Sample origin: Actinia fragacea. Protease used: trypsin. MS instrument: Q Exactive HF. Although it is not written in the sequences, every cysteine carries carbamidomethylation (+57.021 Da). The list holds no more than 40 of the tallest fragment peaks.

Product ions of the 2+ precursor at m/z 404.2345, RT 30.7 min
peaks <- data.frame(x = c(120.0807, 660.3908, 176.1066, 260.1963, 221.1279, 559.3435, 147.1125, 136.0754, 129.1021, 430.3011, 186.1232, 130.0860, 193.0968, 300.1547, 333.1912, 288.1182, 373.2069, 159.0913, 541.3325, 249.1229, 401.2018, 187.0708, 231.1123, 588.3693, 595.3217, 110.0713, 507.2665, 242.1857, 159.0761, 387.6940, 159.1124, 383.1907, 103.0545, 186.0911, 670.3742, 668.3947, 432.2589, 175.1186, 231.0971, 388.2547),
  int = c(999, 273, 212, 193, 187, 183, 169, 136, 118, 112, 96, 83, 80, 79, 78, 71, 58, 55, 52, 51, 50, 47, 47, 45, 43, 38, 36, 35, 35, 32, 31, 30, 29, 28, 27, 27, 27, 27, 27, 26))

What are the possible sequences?
FTEGILK
Reliability: secure
Other candidates: nothing close

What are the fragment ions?
ion	m/z
immonium F	120.0807
y1-H2O	129.1021
y1-NH3	130.0860
y1	147.1125
internal EG-CO	159.0761
internal EG	187.0708
a2	221.1279
internal TE	231.0971
b2-H2O	231.1123
y2-H2O	242.1857
b2	249.1229
y2	260.1963
internal TEG	288.1182
internal EGI	300.1547
internal TEGI	401.2018
y4	430.3011
y5-H2O	541.3325
y5	559.3435
y6	660.3908

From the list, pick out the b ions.
b2.

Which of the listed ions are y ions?
y1, y2, y4, y5 and y6.